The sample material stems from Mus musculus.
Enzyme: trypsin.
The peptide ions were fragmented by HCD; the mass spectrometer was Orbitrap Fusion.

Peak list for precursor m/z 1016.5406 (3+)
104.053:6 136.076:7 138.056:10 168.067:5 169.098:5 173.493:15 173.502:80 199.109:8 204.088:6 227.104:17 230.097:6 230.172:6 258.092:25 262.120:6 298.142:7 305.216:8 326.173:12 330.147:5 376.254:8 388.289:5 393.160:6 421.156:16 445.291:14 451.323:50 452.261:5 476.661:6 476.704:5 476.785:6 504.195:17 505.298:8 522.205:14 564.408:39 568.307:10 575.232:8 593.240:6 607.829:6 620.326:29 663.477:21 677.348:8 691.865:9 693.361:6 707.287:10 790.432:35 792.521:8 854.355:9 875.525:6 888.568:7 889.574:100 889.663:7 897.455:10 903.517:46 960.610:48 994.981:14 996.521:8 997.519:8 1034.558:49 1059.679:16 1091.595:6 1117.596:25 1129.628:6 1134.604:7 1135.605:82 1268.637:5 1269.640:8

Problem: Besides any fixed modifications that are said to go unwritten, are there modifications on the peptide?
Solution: Yes, it bears a TMTpro tag on the N-terminus, deamidation on N3, carbamidomethylation on C10 and a TMTpro tag on K22.

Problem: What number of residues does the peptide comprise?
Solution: Number of residues: 22.

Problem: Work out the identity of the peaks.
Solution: 451.32 y1 +K(+304.21), 564.41 y2 +L, 663.48 y3 +V, 792.52 y4 +E, 889.57 y5 +P, 445.29 y5^2, 960.61 y6 +A, 1059.68 y7 +V, 376.25 b1 +(+304.21)-A, 505.30 b2 +E, 620.33 b3 +N(+0.98), 677.35 b4 +G, 790.43 b5 +L, 903.52 b6 +L, 1034.56 b7 +M, 1135.61 b8 +T, 1117.60 b8-H2O, 875.53 a6, 169.10 int AP, 199.11 int TP, 227.10 int PE, 230.10 int PC(+57.02)-CO, 258.09 int PC(+57.02), 262.12 int NF, 298.14 int APE, 326.17 int PEV, 421.16 int PC(+57.02)Y, 522.21 int TPC(+57.02)Y, 593.24 int PC(+57.02)YTA, 707.29 int PC(+57.02)YTAN, 104.05 imm M, 136.08 imm Y, 305.22 cleaved tag

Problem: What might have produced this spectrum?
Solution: (+304.21)-AEN(+0.98)GLLMTPC(+57.02)YTANFVAPEVLK(+304.21), near certain

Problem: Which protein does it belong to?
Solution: Ribosomal protein S6 kinase alpha-1 (Rps6ka1, P18653), residues 555 to 576; number of other genes with the same peptide: 3.

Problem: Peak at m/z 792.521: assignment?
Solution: m/z: 792.521 | Ion: y4 | Description: the last 4 residues (EVLK), charge 1+

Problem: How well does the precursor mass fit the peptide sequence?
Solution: The theoretical m/z is 1016.5408, which gives an error of -0.2 ppm.

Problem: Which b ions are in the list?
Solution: b1, b2, b3, b4, b5, b6, b7 and b8.